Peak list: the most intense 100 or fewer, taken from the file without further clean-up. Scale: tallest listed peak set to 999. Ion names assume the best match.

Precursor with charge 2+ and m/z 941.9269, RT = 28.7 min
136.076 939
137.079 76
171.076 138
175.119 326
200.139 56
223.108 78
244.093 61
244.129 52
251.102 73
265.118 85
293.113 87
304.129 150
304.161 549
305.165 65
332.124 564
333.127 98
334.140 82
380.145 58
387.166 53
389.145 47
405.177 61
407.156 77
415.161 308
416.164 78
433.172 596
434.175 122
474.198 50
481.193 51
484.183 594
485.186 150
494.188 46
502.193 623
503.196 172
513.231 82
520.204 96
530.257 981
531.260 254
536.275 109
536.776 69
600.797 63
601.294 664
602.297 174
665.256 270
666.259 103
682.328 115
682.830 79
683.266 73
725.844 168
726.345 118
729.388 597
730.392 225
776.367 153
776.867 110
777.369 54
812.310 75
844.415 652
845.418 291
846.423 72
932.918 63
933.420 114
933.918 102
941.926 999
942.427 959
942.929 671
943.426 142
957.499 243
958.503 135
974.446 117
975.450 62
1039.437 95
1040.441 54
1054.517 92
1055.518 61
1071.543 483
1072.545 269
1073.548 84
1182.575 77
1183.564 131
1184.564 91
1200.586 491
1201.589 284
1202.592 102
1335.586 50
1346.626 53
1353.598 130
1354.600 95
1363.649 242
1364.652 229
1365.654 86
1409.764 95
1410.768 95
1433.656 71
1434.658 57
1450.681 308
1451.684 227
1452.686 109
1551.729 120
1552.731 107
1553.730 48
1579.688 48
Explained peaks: immonium Y at 136.076, immonium Y isotope at 137.079, y1 at 175.119, internal KA at 200.139, internal SY-CO at 223.108, internal EN at 244.093, internal DK at 244.129, internal SY at 251.102, internal YT at 265.118, internal YE at 293.113, a3 at 304.129, y2 at 304.161, y2 isotope at 305.165, b3 at 332.124, b3 isotope at 333.127, internal SYE at 380.145, internal YEN-H2O at 389.145, a4 at 405.177, internal YEN at 407.156, b4-H2O at 415.161, b4-H2O isotope at 416.164, b4 at 433.172, b4 isotope at 434.175, internal TSYE at 481.193, internal SYEN at 494.188, b5-H2O at 502.193, b5-H2O isotope at 503.196, y4-NH3 at 513.231, b5 at 520.204, y4 at 530.257, y4 isotope at 531.260, y9^2 at 536.275, y9^2 isotope at 536.776, y10^2 at 600.797, y5 at 601.294, y5 isotope at 602.297, b6-H2O at 665.256, b6-H2O isotope at 666.259, y11^2 at 682.328, y11^2 isotope at 682.830, b6 at 683.266, y12^2 at 725.844, y12^2 isotope at 726.345, y6 at 729.388, y6 isotope at 730.392, y13^2 at 776.367, y13^2 isotope at 776.867, y13^2 2nd isotope at 777.369, b7 at 812.310, y7 at 844.415, y7 isotope at 845.418, y7 2nd isotope at 846.423, precursor-H2O^2 at 932.918, precursor-NH3^2 at 933.420, precursor-NH3^2 isotope at 933.918, precursor^2 at 941.926, precursor^2 isotope at 942.427, precursor^2 2nd isotope at 942.929, precursor^2 3rd isotope at 943.426, y8 at 957.499, y8 isotope at 958.503, b9 at 1039.437, b9 isotope at 1040.441, y9-NH3 at 1054.517, y9-NH3 isotope at 1055.518, y9 at 1071.543, y9 isotope at 1072.545, y9 2nd isotope at 1073.548, y10-H2O at 1182.575, y10-NH3 at 1183.564, y10-NH3 isotope at 1184.564, y10 at 1200.586, y10 isotope at 1201.589, y10 2nd isotope at 1202.592, b12-H2O at 1335.586, y11-NH3 at 1346.626, b12 at 1353.598, b12 isotope at 1354.600, y11 at 1363.649, y11 isotope at 1364.652, y11 2nd isotope at 1365.654, y12-NH3 at 1433.656, y12-NH3 isotope at 1434.658, y12 at 1450.681, y12 isotope at 1451.684, y12 2nd isotope at 1452.686, y13 at 1551.729, y13 isotope at 1552.731, y13 2nd isotope at 1553.730, b14 at 1579.688
Rank 1: AN[Ammonia-loss]YTSYENIDKAPEER
Certainty: 75%

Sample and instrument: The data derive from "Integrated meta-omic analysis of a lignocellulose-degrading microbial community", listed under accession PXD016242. Digestion: trypsin. Recorded with HCD fragmentation (instrument: Q Exactive).